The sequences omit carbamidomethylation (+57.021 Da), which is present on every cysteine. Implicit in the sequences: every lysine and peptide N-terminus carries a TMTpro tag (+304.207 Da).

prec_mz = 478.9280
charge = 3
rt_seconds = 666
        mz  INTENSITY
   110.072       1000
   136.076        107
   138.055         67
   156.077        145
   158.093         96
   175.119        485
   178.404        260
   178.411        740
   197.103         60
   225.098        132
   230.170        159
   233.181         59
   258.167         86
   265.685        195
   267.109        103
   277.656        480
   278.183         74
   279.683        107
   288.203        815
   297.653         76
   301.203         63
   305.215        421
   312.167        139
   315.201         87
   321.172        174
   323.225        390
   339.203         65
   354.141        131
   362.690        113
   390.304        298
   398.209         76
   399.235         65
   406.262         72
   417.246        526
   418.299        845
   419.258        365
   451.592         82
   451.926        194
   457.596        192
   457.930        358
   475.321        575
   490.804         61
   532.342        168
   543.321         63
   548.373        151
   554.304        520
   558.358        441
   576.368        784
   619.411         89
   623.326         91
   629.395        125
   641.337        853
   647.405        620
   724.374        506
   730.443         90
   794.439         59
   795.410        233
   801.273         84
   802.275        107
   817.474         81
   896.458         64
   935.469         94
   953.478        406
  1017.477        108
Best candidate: LGTAM(ox)SHEIR
Match probability: 99%
Modified residues: oxidation on M5; Chemical formula: C54[13C]7H104N16[15N]2O19S; Calculated monoisotopic mass: 1433.7621 Da; Precursor error: +0.0 ppm; Cleavages seen: 9 of 9; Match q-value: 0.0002; From protein: Neural cell adhesion molecule L1 (L1CAM, P32004); Position in protein: 120-129; Organism: Homo sapiens
Assignments: 110.072 imm. H | 158.093 y1-NH3 | 175.119 y1 | 197.103 SH-CO internal | 225.098 SH internal | 267.109 HE internal | 277.656 y4^2 | 288.203 y2 | 305.215 intact tag | 312.167 y5-H2O^2 | 321.172 y5^2 | 354.141 SHE internal | 390.304 a1 | 399.235 y3-H2O | 417.246 y3 | 418.299 b1 | 457.596 p-CH4SO^3 | 475.321 b2 | 548.373 a3 | 554.304 y4 | 558.358 b3-H2O | 576.368 b3 | 619.411 a4 | 623.326 y5-H2O | 629.395 b4-H2O | 641.337 y5 | 647.405 b4 | 724.374 y6-CH4SO | 730.443 b5-CH4SO | 794.439 b5 | 795.410 y7-CH4SO | 817.474 b6-CH4SO | 896.458 y8-CH4SO | 953.478 y9-CH4SO | 1017.477 y9

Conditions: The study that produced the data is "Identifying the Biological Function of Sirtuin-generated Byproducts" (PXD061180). Organism: Homo sapiens. Sample conditions: strain: HCT116; material: cell lysate; extract: soluble fraction after 48-58 °C heat gradient; multiplexed treatments: water control, O-acetyl-ADP-ribose, ADP-ribose, nicotinamide, NAD, AMP (1 mM each). Cleaved with trypsin. The spectra come from Orbitrap Fusion Lumos, and fragmentation was by HCD.